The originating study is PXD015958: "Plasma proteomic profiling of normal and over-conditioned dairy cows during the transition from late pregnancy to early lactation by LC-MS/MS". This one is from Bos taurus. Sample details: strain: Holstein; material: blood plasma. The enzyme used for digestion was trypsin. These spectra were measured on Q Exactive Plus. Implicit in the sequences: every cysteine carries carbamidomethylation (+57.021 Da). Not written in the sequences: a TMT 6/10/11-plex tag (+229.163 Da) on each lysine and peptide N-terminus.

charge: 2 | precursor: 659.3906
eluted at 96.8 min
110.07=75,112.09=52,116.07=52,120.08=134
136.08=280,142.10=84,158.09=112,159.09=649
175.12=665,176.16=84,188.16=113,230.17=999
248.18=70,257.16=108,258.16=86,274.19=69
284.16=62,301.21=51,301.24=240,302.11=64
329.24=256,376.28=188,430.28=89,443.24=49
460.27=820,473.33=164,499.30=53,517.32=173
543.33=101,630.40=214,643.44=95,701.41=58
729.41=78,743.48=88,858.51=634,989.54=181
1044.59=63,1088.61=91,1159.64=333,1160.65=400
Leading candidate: VTSILDWVR
Confidence: firm
Not ruled out: -
Chemical formula: C58[13C]4H101N14[15N]O16 | Calculated monoisotopic mass: 1316.7655 Da | Explained intensity: 68% | Backbone bonds with an ion: 8 of 8 | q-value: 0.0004 | From protein: Haptoglobin (HP, Q2TBU0) | Location: 387-395 | Residues whose order the peaks leave open: none
Assignments:
110.07=75 <none>,112.09=52 <imm R-NH3>,116.07=52 <none>,120.08=134 <none>
136.08=280 <none>,142.10=84 <none>,158.09=112 <y1-NH3>,159.09=649 <imm W>
175.12=665 <y1>,176.16=84 <none>,188.16=113 <none>,230.17=999 <intact tag>
248.18=70 <none>,257.16=108 <y2-NH3>,258.16=86 <none>,274.19=69 <y2>
284.16=62 <none>,301.21=51 <none>,301.24=240 <a1>,302.11=64 <internal DW>
329.24=256 <b1>,376.28=188 <none>,430.28=89 <b2>,443.24=49 <y3-NH3>
460.27=820 <y3>,473.33=164 <none>,499.30=53 <b3-H2O>,517.32=173 <b3>
543.33=101 <none>,630.40=214 <b4>,643.44=95 <none>,701.41=58 <none>
729.41=78 <none>,743.48=88 <b5>,858.51=634 <b6>,989.54=181 <y8>
1044.59=63 <b7>,1088.61=91 <none>,1159.64=333 <none>,1160.65=400 <none>